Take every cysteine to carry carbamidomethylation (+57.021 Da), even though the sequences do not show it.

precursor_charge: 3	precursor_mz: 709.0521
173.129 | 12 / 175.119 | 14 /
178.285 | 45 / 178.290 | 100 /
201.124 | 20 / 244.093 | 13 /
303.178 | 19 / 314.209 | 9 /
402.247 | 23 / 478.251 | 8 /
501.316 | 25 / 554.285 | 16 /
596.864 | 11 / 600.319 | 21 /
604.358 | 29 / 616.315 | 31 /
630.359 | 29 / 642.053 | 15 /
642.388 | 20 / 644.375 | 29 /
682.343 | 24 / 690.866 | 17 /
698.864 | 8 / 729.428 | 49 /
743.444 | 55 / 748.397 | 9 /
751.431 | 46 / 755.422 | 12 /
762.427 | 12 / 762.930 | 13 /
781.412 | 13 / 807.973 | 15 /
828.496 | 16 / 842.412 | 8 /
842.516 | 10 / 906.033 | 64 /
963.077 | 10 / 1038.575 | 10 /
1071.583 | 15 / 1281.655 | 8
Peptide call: VM[Oxidation]GQALPELVDQVVEVVQR, very high
Formula: C92H157N25O30S
Theoretical neutral mass: 2124.1249 Da
Share of listed intensity explained: 31%
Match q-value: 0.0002
Protein's organism: Escherichia coli
Observed mass: 2124.134 Da
Peaks accounted for:
173.129 | 12 "?" / 175.119 | 14 "y1+" /
178.285 | 45 "?" / 178.290 | 100 "?" /
201.124 | 20 "?" / 244.093 | 13 "?" /
303.178 | 19 "y2+" / 314.209 | 9 "?" /
402.247 | 23 "y3+" / 478.251 | 8 "?" /
501.316 | 25 "y4+" / 554.285 | 16 "internal PELVD" /
596.864 | 11 "?" / 600.319 | 21 "?" /
604.358 | 29 "?" / 616.315 | 31 "b6+" /
630.359 | 29 "y5+" / 642.053 | 15 "?" /
642.388 | 20 "?" / 644.375 | 29 "?" /
682.343 | 24 "internal PELVDQ" / 690.866 | 17 "?" /
698.864 | 8 "?" / 729.428 | 49 "y6+" /
743.444 | 55 "?" / 748.397 | 9 "?" /
751.431 | 46 "?" / 755.422 | 12 "y13++" /
762.427 | 12 "?" / 762.930 | 13 "?" /
781.412 | 13 "?" / 807.973 | 15 "?" /
828.496 | 16 "y7+" / 842.412 | 8 "b8+" /
842.516 | 10 "?" / 906.033 | 64 "?" /
963.077 | 10 "?" / 1038.575 | 10 "?" /
1071.583 | 15 "y9+" / 1281.655 | 8 "?"

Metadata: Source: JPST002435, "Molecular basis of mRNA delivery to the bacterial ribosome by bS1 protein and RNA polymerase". The sample comes from Escherichia coli. Recorded for this sample: fraction: peptide SEC fraction 7. Proteins were subjected to digestion with trypsin. How were the spectra acquired? On Orbitrap Fusion Lumos, using HCD.